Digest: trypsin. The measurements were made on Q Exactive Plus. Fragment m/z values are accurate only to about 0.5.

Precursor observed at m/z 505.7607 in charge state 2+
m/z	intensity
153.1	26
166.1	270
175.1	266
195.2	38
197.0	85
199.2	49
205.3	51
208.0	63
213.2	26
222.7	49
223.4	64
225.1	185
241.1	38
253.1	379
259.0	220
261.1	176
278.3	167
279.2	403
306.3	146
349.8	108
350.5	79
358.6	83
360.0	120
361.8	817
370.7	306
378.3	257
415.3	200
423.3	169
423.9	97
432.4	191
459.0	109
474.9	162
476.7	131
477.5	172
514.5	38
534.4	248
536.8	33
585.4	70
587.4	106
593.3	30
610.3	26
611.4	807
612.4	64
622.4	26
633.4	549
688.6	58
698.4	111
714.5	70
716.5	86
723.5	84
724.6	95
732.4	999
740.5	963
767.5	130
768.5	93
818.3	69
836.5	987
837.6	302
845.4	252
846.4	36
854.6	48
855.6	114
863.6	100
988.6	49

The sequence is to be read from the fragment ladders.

Since the precursor at m/z 505.7607 has charge 2+, its neutral mass is 1009.507 Da.

y ions, from the C-terminus, starting at water plus a proton (19.018):
y 534.4: +515.4 = a gap that this step does not resolve
y 633.4: +99.0 = V
y 732.4: +99.0 = V
Taking the last y ion from MH+ leaves 278.1 = a gap consistent with D + Y, or F + M, or M + M(+15.99)

b series | from N-terminus | start H+ (1.007):
b 166.1: +165.1 = a gap that this step does not resolve
b 279.2: +113.1 = L/I
b 378.3: +99.1 = V
b 863.6: +485.3 = a gap that this step does not resolve
Interval from the last b ion to the full peptide (MH+ less H2O): 128.9 = E

From b 863.6, y 534.4 and the neutral mass: 386.5 = a gap that this step does not resolve

What the steps support is <165.1>LVV<386.5>E; they leave the rest open. Mass does not tell L from I, so L stands for either.

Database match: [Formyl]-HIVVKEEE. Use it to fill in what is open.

[Formyl]-H accounts for the 165.1 gap (calc. 165.054).
KEE accounts for the 386.5 gap (calc. 386.180).
The peptide's calculated mass is 1009.508 Da.

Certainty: good, 85%
Explained peaks:
m/z 166.1: b1
m/z 261.1: b2-H2O
m/z 279.2: b2
m/z 378.3: b3
m/z 423.3: y7²⁺ or b7-H2O²⁺
m/z 432.4: b7²⁺
m/z 534.4: y4
m/z 587.4: b5-H2O
m/z 633.4: y5
m/z 714.5: y6-H2O
m/z 716.5: b6-H2O
m/z 732.4: y6
m/z 845.4: y7 or b7-H2O
m/z 863.6: b7